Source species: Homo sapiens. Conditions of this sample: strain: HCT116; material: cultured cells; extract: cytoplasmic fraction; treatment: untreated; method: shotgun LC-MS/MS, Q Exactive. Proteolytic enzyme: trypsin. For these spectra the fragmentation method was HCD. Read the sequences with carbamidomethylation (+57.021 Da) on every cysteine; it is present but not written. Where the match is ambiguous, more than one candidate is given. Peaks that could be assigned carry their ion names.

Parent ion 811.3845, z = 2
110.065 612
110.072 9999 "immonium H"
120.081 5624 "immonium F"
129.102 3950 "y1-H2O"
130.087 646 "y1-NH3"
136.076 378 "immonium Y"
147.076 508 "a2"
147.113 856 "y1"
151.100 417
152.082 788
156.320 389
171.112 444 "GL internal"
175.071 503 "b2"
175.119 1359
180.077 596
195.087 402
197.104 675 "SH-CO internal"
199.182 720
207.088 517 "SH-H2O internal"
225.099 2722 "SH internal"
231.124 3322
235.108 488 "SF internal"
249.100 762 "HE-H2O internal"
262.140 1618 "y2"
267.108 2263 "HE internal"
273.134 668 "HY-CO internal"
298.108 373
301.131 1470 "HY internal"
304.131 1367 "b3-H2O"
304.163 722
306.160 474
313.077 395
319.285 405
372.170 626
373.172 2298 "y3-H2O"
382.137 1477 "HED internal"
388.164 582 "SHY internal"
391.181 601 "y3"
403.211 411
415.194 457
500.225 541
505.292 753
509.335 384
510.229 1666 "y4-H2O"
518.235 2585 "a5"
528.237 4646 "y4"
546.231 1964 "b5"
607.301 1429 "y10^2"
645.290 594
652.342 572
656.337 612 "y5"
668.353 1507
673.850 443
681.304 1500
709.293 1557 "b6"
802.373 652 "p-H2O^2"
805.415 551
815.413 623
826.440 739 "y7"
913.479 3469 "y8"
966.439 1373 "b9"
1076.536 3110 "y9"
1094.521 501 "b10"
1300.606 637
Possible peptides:
1. SSFSHYSGLKHEDK, firm, 99%
Modifications: none
Chemical formula: C71H104N20O24
Precursor error: +0.7 ppm
From protein: SERPINE1 mRNA-binding protein 1 (SERBP1, Q8NC51)
Residues: 202-215
Organism: Homo sapiens
Observed mass: 1620.754 Da
Order not shown by the fragments: F3-S4, G8-L9